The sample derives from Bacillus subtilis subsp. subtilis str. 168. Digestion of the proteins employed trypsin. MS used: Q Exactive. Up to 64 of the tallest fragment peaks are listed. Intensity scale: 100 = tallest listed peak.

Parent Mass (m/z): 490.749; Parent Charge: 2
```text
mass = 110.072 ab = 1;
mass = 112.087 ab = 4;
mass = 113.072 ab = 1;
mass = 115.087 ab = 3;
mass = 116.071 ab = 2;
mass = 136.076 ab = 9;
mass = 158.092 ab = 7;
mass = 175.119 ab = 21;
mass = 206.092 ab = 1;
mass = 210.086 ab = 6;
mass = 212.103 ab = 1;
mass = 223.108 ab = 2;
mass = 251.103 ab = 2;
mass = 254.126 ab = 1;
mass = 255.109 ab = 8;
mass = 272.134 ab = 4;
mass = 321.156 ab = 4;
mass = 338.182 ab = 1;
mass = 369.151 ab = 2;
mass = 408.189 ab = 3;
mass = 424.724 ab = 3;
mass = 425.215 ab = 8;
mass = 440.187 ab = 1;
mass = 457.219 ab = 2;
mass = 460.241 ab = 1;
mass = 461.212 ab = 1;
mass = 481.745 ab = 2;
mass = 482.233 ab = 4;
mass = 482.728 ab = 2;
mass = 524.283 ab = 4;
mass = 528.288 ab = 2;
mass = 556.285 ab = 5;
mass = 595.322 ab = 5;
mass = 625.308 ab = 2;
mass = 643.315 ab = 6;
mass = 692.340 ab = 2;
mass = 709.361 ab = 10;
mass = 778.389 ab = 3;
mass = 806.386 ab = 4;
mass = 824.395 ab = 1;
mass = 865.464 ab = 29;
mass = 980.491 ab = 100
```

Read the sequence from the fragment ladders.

Precursor (2+) at m/z 490.749: neutral mass 979.483 Da.

y series (read from the C-terminus; start 19.018, water plus a proton):
y1 175.119: +156.101 = R
y2 338.182: +163.063 = Y
y3 425.215: +87.033 = S
y4 524.283: +99.068 = V
y5 595.322: +71.039 = A
y6 709.361: +114.039 = N
y7 865.464: +156.103 = R
From the end of the y ladder to the whole peptide (MH+): 115.03 = D

The b series goes from the N-terminus, and its starting value is a proton (1.007):
b2 272.134: +271.127 = possibly D + R
b4 457.219: +185.085 = possibly A + N, or G + Q
b5 556.285: +99.066 = V
b6 643.315: +87.030 = S
b7 806.386: +163.071 = Y
Delta mass, final b ion to full peptide (MH+ minus water): 156.09 = R

Peptide matched to the spectrum: DRNAVSYR, computed mass 979.484 Da.

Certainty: firm
Fragment assignments: 175.12 (y1), 338.18 (y2), 425.22 (y3), 524.28 (y4), 595.32 (y5), 709.36 (y6), 865.46 (y7), 272.13 (b2), 457.22 (b4), 556.29 (b5), 643.32 (b6), 806.39 (b7), 158.09 (y1-NH3), 321.16 (y2-NH3), 408.19 (y3-NH3), 692.34 (y6-NH3), 424.72 (y7-NH3++), 254.13 (b2-H2O), 255.11 (b2-NH3), 369.15 (b3-NH3), 440.19 (b4-NH3), 625.31 (b6-H2O), 528.29 (a5), 778.39 (a7), 481.75 (precursor-H2O++), 482.23 (precursor-NH3++), 980.49 (precursor), 223.11 (int SY-CO), 251.10 (int SY), 112.09 (imm. R-NH3), 136.08 (imm. Y)